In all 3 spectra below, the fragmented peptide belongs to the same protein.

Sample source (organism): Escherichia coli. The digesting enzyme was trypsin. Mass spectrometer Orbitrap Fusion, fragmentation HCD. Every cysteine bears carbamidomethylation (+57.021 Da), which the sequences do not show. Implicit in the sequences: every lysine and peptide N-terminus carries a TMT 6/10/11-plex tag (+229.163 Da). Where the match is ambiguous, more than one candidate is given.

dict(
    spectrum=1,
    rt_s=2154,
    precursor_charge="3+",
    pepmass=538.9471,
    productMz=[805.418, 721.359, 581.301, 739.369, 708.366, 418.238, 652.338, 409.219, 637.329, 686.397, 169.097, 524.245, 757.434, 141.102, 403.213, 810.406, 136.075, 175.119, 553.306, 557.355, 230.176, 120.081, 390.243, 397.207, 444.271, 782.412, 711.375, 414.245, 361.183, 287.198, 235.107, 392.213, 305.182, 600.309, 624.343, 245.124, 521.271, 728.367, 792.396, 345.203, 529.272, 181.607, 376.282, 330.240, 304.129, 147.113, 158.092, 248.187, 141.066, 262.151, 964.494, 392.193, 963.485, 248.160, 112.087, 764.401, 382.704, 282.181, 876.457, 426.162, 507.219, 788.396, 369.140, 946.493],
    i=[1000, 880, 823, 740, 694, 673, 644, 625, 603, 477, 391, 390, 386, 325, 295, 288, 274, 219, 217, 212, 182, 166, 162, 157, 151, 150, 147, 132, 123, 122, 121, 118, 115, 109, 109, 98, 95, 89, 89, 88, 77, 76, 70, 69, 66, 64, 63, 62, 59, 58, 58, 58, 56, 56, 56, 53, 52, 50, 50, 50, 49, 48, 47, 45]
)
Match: GMYASAPALDFSR (0.99)
Peak labels: 175.119 [y1]; 262.151 [y2]; 409.219 [y3]; 524.245 [y4]; 637.329 [y5]; 708.366 [y6]; 805.418 [y7]; 403.213 [y7²⁺]; 876.457 [y8]; 963.485 [y9]; 652.338 [b4]; 739.369 [b5]; 810.406 [b6]; 158.092 [y1-NH3]; 245.124 [y2-NH3]; 392.193 [y3-NH3]; 507.219 [y4-NH3]; 788.396 [y7-NH3]; 721.359 [b5-H2O]; 792.396 [b6-H2O]; 141.102 [AP-CO internal]; 169.097 [AP internal]; 235.107 [YA internal]; 282.181 [PAL internal]; 397.207 [PALD internal]; 112.087 [immonium R-NH3]; 120.081 [immonium F]; 136.075 [immonium Y]; 964.494 [y9 M+1]

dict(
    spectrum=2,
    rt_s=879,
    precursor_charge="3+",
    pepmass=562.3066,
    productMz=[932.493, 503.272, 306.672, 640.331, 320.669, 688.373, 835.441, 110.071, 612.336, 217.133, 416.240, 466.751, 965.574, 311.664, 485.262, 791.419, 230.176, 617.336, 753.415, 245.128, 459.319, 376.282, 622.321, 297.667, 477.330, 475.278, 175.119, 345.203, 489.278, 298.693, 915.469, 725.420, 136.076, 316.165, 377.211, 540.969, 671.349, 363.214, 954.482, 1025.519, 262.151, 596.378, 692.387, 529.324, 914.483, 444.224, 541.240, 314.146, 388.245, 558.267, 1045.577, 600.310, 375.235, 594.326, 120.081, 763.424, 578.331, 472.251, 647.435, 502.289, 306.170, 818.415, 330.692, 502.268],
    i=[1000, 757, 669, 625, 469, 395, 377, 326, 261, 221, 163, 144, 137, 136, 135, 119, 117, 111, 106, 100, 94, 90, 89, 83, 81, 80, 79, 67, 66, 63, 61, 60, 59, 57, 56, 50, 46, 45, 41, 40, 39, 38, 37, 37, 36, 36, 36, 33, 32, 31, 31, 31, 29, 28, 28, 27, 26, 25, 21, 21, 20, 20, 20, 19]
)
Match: DASHLPFAQNISR (0.99)
Peak labels: 175.119 [y1]; 262.151 [y2]; 375.235 [y3]; 489.278 [y4]; 617.336 [y5]; 688.373 [y6]; 835.441 [y7]; 932.493 [y8]; 466.751 [y8²⁺]; 1045.577 [y9]; 503.272 [b3]; 640.331 [b4]; 320.669 [b4²⁺]; 753.415 [b5]; 377.211 [b5²⁺]; 245.128 [y2-NH3]; 472.251 [y4-NH3]; 600.310 [y5-NH3]; 671.349 [y6-NH3]; 818.415 [y7-NH3]; 914.483 [y8-H2O]; 915.469 [y8-NH3]; 622.321 [b4-H2O]; 311.664 [b4-H2O²⁺]; 314.146 [AQN internal]; 316.165 [PFA internal]; 444.224 [PFAQ internal]; 558.267 [PFAQN internal]; 110.071 [immonium H]; 120.081 [immonium F]

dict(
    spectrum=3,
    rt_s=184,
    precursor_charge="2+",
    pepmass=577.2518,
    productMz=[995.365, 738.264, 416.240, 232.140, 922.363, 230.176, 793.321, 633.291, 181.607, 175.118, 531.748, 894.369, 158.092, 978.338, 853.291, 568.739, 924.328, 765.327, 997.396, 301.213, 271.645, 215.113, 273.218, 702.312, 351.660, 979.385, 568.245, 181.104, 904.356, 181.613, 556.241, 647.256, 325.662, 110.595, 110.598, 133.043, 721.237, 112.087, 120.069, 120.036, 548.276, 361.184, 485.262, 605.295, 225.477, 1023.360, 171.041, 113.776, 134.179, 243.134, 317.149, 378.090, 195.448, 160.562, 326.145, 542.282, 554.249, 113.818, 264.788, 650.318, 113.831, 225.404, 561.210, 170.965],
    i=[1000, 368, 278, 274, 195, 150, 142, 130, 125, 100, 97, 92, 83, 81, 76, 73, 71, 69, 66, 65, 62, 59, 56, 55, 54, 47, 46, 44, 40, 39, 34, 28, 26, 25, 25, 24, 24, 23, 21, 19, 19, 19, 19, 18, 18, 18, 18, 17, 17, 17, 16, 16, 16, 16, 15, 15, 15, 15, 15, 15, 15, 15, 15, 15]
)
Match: ADCGCEGR (0.99)
Peak labels: 175.118 [y1]; 232.140 [y2]; 361.184 [y3]; 738.264 [y6]; 853.291 [y7]; 301.213 [b1]; 416.240 [b2]; 633.291 [b4]; 793.321 [b5]; 922.363 [b6]; 979.385 [b7]; 158.092 [y1-NH3]; 215.113 [y2-NH3]; 561.210 [y5-NH3]; 721.237 [y6-NH3]; 904.356 [b6-H2O]; 548.276 [a3]; 605.295 [a4]; 765.327 [a5]; 894.369 [a6]; 568.245 [prec-H2O²⁺]; 568.739 [prec-NH3²⁺]; 378.090 [CGC internal]; 112.087 [immonium R-NH3]; 133.043 [immonium C(cam)]

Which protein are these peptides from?
D-tagatose-1,6-bisphosphate aldolase subunit GatY (gatY, Q8X4R2).

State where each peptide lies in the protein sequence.
DASHLPFAQNISR (104-116), GMYASAPALDFSR (181-193), ADCGCEGR (276-283).

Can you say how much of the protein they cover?
In residues: 34 of 284, or 12%.